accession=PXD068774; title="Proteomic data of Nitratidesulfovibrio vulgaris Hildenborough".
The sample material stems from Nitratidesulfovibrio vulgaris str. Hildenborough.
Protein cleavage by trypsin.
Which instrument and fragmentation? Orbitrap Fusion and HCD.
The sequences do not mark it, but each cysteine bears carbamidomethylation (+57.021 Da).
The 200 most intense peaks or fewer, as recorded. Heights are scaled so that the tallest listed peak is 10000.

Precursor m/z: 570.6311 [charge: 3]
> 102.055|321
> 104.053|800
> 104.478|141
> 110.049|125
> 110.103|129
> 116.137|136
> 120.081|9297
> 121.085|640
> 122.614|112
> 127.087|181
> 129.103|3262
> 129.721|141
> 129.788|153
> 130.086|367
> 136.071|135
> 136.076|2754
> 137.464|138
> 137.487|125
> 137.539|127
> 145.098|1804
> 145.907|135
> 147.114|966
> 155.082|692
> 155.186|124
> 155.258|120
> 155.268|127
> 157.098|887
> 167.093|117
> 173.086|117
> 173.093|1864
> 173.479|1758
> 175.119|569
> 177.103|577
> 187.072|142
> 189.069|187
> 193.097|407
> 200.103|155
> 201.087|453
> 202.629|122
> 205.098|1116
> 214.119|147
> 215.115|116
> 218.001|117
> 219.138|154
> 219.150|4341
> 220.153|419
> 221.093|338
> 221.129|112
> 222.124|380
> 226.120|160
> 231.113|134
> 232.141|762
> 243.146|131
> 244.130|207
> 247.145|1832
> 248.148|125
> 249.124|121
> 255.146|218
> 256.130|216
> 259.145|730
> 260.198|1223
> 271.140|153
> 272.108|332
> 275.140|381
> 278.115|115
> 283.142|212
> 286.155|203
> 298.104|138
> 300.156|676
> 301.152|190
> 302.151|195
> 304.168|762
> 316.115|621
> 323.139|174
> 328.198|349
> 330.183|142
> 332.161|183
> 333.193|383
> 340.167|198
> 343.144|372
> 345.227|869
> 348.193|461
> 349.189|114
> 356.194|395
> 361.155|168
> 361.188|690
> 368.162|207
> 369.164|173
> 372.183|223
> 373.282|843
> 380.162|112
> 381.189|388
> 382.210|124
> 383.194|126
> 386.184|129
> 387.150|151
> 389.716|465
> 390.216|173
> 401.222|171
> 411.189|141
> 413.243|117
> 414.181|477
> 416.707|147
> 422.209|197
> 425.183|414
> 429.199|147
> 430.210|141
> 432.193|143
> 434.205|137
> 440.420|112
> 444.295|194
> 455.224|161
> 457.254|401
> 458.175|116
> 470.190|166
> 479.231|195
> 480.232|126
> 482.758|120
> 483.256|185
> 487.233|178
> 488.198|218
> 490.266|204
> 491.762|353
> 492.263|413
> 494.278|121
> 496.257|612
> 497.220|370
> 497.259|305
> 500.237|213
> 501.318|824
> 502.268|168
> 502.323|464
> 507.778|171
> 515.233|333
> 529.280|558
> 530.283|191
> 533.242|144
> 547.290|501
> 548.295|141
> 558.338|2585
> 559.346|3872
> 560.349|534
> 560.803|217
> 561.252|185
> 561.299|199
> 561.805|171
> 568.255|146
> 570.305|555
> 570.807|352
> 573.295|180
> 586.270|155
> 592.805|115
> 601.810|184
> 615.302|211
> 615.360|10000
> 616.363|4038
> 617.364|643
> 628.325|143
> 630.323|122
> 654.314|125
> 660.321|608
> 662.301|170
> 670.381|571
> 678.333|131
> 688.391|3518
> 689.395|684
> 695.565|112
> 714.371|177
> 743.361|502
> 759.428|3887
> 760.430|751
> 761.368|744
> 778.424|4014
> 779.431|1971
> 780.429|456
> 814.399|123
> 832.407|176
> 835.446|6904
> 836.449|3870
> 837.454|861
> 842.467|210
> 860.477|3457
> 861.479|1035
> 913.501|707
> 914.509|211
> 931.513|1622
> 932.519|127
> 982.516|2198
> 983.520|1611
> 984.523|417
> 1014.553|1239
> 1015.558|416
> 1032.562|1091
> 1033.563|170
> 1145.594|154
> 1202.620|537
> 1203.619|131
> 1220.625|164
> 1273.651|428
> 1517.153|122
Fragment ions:
- 147.114: y(1)
- 260.198: y(2)
- 373.282: y(3)
- 559.346: y(5)
- 688.391: y(6)
- 759.428: y(7)
- 860.477: y(8)
- 931.513: y(9)
- 1032.562: y(10)
- 1220.625: y(12)
- 247.145: b(2)
- 348.193: b(3)
- 490.266: b(5)
- 547.290: b(6)
- 678.333: b(7)
- 129.103: y(1)-H2O
- 130.086: y(1)-NH3
- 670.381: y(6)-H2O
- 842.467: y(8)-H2O
- 913.501: y(9)-H2O
- 457.254: y(9)-H2O++
- 1014.553: y(10)-H2O
- 507.778: y(10)-H2O++
- 1145.594: y(11)-H2O
- 573.295: y(11)-H2O++
- 1202.620: y(12)-H2O
- 601.810: y(12)-H2O++
- 1273.651: y(13)-H2O
- 330.183: b(3)-H2O
- 401.222: b(4)-H2O
- 529.280: b(6)-H2O
- 660.321: b(7)-H2O
- 761.368: b(8)-H2O
- 832.407: b(9)-H2O
- 219.150: a(2)
- 145.098: internal-TA-CO
- 155.082: internal-TA-H2O
- 173.093: internal-TA
- 187.072: internal-EG
- 189.069: internal-GM
- 200.103: internal-AAG
- 201.087: internal-AE
- 221.129: internal-FT-CO
- 226.120: internal-TAA-H2O
- 231.113: internal-FT-H2O
- 244.130: internal-TAA
- 249.124: internal-FT
- 298.104: internal-EGE-H2O
- 300.156: internal-GEI
- 301.152: internal-TAAG
- 316.115: internal-EGE
- 361.155: internal-AGMT
- 387.150: internal-AEGE
- 413.243: internal-GEIL
- 429.199: internal-EGEI
- 102.055: imm. E
- 104.053: imm. M
- 120.081: imm. F
- 121.085: imm. F iso1
- 220.153: a(2) iso1
- 248.148: b(2) iso1
- 530.283: b(6)-H2O iso1
- 548.295: b(6) iso1
- 560.349: y(5) iso1
- 689.395: y(6) iso1
- 760.430: y(7) iso1
- 861.479: y(8) iso1
- 914.509: y(9)-H2O iso1
- 932.519: y(9) iso1
- 1015.558: y(10)-H2O iso1
- 1033.563: y(10) iso1
- 1203.619: y(12)-H2O iso1
Candidates, best first:
#1 VFTAAGMTATAEGEILK	0.99
Chemical formula: C75H124N18O25S
Calculated mass: 1708.8706 Da
Explained intensity: 46%
Cleavages seen: 13 of 16
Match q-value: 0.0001
From protein: Uncharacterized protein (DVU_0133, Q72FT0)
Organism: Nitratidesulfovibrio vulgaris
Measured neutral mass: 1708.871 Da
Stretches of unproven order: V1-F2, G13-E14